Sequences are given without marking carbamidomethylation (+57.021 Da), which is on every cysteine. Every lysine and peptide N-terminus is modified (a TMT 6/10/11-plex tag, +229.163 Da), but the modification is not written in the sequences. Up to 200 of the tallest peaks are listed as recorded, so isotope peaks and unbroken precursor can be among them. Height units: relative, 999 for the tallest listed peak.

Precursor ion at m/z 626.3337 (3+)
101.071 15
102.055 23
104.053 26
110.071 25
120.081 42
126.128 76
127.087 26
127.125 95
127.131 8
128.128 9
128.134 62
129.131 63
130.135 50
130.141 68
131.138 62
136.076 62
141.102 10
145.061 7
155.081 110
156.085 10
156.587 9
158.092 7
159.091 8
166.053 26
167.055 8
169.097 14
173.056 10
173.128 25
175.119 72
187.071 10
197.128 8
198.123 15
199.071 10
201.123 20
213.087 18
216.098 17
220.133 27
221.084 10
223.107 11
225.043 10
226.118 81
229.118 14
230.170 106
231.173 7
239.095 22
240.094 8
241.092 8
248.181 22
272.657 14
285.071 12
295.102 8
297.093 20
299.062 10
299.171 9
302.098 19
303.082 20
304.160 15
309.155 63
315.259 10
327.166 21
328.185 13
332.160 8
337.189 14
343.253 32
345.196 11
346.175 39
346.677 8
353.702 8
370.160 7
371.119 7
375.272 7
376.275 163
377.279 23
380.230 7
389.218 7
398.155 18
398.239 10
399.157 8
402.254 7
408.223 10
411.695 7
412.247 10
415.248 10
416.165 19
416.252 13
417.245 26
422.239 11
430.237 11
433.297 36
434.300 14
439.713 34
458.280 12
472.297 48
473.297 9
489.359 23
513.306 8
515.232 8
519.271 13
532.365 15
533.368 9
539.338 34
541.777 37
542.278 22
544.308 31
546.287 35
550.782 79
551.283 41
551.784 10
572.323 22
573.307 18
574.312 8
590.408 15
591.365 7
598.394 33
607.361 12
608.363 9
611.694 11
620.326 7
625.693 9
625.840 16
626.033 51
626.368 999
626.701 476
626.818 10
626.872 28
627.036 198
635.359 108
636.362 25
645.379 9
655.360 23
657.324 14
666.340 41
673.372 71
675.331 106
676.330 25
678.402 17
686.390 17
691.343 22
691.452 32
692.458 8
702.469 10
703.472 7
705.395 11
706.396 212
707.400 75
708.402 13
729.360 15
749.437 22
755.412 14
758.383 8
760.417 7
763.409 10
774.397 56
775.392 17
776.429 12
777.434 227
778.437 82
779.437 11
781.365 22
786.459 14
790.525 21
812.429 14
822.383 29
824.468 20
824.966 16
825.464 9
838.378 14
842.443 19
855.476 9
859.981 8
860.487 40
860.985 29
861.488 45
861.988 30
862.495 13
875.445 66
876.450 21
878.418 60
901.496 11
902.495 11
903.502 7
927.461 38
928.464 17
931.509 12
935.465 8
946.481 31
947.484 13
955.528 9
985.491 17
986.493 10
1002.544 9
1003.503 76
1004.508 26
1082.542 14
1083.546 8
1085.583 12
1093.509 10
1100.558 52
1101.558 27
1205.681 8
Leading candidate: LEYAAPGATVQ[Deamidated]ELER (confident, 99%)
Mods: deamidation on Q11
Calculated monoisotopic mass: 1875.9781 Da
Cleavages seen: 14 of 14
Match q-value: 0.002
Protein's organism: Oceanidesulfovibrio marinus
Stretches of unproven order: none
Peak annotations: 175.119 (y1), 304.160 (y2), 417.245 (y3), 546.287 (y4), 675.331 (y5), 774.397 (y6), 875.445 (y7), 946.481 (y8), 1003.503 (y9), 1100.558 (y10), 550.782 (y10^2+), 343.253 (b1), 472.297 (b2), 635.359 (b3), 706.396 (b4), 777.434 (b5), 931.509 (b7), 1002.544 (b8), 158.092 (y1-NH3), 657.324 (y5-H2O), 985.491 (y9-H2O), 1082.542 (y10-H2O), 541.777 (y10-H2O^2+), 1085.583 (b9-H2O), 315.259 (a1), 607.361 (a3), 678.402 (a4), 749.437 (a5), 620.326 (precursor-H2O^3+), 127.087 (int(PG-CO)), 141.102 (int(AP-CO)), 155.081 (int(PG)), 169.097 (int(AP)), 173.128 (int(TV-CO)), 201.123 (int(TV)), 226.118 (int(APG)), 229.118 (int(VQ[Deamidated])), 327.166 (int(PGAT)), 102.055 (imm(E)), 136.076 (imm(Y)), 230.170 (tag ion), 126.128 (reporter ion), 127.125 (reporter ion), 127.131 (reporter ion), 128.128 (reporter ion), 128.134 (reporter ion), 129.131 (reporter ion), 130.135 (reporter ion), 130.141 (reporter ion), 131.138 (reporter ion), 156.085 (int(PG) isotope), 231.173 (tag ion isotope), 473.297 (b2 isotope), 542.278 (y10-H2O^2+ isotope), 551.283 (y10^2+ isotope), 551.784 (y10^2+ 2nd isotope), 608.363 (a3 isotope), 636.362 (b3 isotope), 676.330 (y5 isotope), 707.400 (b4 isotope), 708.402 (b4 2nd isotope), 778.437 (b5 isotope), 779.437 (b5 2nd isotope), 876.450 (y7 isotope), 947.484 (y8 isotope), 986.493 (y9-H2O isotope), 1004.508 (y9 isotope), 1083.546 (y10-H2O isotope), 1101.558 (y10 isotope)

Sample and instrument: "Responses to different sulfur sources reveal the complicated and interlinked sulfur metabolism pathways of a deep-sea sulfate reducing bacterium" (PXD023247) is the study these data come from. The sample was prepared from Oceanidesulfovibrio marinus. A sulfate-reducing bacterium isolated from deep-sea cold seep sediment was grown in sulfate-reducing medium with different added sulfur sources (sulfate, thiosulfate, sulfite, sulfide) or incubated in situ at a cold seep versus the laboratory, and its proteome was compared by TMT-labelled quantitative proteomics. The runs are high-pH reverse-phase fractions of a pooled TMT-labelled peptide mixture. Recorded for this sample: run type: fraction series; strain: CS1; material: cells. Proteolysis was carried out with trypsin. Run on Q Exactive Plus, fragmented with HCD.